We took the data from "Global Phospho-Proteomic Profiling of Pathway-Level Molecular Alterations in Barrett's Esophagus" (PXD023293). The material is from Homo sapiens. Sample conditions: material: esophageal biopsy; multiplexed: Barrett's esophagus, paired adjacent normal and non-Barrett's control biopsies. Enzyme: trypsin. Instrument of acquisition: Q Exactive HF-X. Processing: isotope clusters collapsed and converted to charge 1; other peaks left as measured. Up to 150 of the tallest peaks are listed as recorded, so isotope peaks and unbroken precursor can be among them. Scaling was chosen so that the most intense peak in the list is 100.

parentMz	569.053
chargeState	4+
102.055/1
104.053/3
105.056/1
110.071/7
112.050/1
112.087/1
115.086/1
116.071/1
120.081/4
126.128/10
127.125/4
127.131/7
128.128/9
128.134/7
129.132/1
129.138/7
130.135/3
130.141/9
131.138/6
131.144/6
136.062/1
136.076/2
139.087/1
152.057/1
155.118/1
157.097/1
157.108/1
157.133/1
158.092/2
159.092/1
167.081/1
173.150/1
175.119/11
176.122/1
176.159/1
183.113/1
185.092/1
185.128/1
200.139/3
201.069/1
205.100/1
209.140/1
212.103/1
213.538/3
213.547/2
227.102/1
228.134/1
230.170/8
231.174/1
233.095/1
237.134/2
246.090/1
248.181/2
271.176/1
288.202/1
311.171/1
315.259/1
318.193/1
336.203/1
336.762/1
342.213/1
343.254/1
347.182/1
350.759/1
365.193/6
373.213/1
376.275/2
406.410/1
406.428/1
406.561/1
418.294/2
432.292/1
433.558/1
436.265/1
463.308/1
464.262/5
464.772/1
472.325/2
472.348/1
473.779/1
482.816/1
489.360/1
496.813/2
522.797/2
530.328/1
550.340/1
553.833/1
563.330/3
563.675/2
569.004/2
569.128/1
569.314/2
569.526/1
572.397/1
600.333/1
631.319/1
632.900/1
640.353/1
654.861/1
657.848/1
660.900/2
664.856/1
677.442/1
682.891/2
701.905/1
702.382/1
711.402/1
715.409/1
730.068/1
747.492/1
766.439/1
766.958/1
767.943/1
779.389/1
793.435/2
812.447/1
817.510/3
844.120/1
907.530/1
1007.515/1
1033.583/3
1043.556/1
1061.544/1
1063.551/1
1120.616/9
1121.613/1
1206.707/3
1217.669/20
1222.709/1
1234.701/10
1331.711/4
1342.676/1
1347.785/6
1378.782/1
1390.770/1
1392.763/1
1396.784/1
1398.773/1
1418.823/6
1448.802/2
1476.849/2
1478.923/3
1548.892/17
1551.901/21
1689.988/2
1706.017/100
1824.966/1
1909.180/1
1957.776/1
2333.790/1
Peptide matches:
#1 NLHVVFTMNPSSEGLK[+229.1629]DR | 0.99
Formula: C96[13C]4H162N27[15N]O30S; Cleavages seen: 11 of 17; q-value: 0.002; Source protein: Cytoplasmic dynein 1 heavy chain 1 (DYNC1H1, Q14204); Protein positions: 3061-3078; Taxon: Homo sapiens; Measured neutral mass: 2272.183 Da
Fragment matches:
y9 1217.669
y1 175.119
reporter 126.128
reporter 128.128
y8 1120.616
reporter 130.141
cleaved tag 230.170
reporter 127.131
reporter 129.138
reporter 128.134
imm. H 110.071
reporter 131.138
reporter 131.144
b3 365.193
b4 464.262
y10 1331.711
reporter 127.125
imm. F 120.081
reporter 130.135
y5 817.510
imm. M 104.053
b5 563.330
y7 1033.583
a2 200.139
y1-NH3 158.092
b7-H2O 793.435
y9-H2O 2+ 600.333
imm. R-NH3 112.087
b3-H2O 347.182
b2 228.134
y10-NH3 2+ 657.848
internal HVV 336.203
imm. E 102.055
y1-H2O 157.108
a4 436.265
y8 isotope 1121.613
y6 2+ 473.779
y6-H2O 2+ 464.772
cleaved tag isotope 231.174
y1 isotope 176.122
imm. M isotope 105.056
reporter 129.132
y9 3+ 406.561